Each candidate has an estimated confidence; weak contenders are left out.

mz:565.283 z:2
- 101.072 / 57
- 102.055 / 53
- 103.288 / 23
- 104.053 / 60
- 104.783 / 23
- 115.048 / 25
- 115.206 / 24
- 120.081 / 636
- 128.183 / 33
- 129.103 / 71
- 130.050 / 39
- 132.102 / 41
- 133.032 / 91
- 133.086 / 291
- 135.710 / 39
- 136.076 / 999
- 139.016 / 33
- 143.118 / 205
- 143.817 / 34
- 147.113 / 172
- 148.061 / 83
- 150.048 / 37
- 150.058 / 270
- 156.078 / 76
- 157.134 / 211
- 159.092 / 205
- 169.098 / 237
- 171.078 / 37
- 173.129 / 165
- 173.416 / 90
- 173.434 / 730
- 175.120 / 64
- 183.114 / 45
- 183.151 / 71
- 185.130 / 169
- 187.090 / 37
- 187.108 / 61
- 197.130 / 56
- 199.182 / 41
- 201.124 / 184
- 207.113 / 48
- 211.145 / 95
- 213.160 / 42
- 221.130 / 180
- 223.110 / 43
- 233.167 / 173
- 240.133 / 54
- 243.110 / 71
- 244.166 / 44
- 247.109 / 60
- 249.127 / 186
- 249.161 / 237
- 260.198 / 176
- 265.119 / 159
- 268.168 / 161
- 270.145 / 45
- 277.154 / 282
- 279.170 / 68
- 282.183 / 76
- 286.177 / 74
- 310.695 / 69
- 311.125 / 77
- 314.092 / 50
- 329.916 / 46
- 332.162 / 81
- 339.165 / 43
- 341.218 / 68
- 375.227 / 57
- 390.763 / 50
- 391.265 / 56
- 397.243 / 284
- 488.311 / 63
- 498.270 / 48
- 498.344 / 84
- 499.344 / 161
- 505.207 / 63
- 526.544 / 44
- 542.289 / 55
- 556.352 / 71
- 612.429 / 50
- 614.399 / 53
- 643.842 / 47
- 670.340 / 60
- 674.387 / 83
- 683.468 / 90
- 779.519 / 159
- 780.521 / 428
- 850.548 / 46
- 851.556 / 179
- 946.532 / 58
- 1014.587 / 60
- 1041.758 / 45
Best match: EYYWLDLK
Conf.: confident, 98%
Modified residues: none
Intensity explained: 19%
Cleavages seen: 5 of 7
Neutral mass: 1128.551 Da
Marked peaks:
a1 102.06
y1-H2O 129.10
imm(Y) 136.08
y1 147.11
imm(W) 159.09
y2 260.20
a2 265.12
y3 375.23
y4 488.31
y5 674.39

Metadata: The sample was taken from Arabidopsis thaliana. Recorded for this sample: strain: T87 cell line; material: cultured cells; genotype: stably expressing 3xFLAG-10xHis-NRPE1 and GFP; extract: anti-FLAG affinity purified Pol V complex; medium: JPL3 medium. Digestion protease: trypsin. Mass spectrometer Q Exactive, fragmentation HCD.